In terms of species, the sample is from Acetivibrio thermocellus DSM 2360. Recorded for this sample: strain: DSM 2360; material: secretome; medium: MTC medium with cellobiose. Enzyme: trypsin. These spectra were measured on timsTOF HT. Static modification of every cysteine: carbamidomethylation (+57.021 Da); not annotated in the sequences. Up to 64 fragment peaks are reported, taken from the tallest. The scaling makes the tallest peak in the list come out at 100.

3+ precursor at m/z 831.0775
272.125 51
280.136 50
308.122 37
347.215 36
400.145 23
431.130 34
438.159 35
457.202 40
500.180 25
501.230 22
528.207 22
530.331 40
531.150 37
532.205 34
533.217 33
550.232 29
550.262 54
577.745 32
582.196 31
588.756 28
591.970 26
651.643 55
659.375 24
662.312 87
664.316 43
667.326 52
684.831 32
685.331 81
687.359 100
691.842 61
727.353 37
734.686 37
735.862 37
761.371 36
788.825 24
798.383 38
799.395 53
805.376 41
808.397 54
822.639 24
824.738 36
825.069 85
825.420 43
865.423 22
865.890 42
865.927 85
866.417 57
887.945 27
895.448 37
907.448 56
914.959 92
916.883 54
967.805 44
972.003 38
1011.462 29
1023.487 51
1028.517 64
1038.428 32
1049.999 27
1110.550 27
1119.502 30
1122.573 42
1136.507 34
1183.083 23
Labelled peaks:
- 1023.49: y9
- 1122.57: y10
- 808.40: y15 2+
- 865.42: y16 2+
- 914.96: y17 2+
- 1028.52: y19 2+
- 272.13: b3
- 662.31: b6
- 761.37: b7
- 684.83: b13 2+
- 735.86: y13-NH3 2+
- 799.40: y15-H2O 2+
- 532.21: b5-NH3
- 895.45: b17-NH3 2+
- 824.74: parent-H2O 3+
- 825.07: parent-NH3 3+
- 685.33: b13 2+ 13C
- 865.93: y16 2+ 13C
Suggested sequence: VN[Deamidated]GYNLVNAGDIHVEPITAYSDK via the M+1 peak
Probability correct: 55%
Could also be: nothing close
Neutral mass: 2490.211 Da (M+1 peak)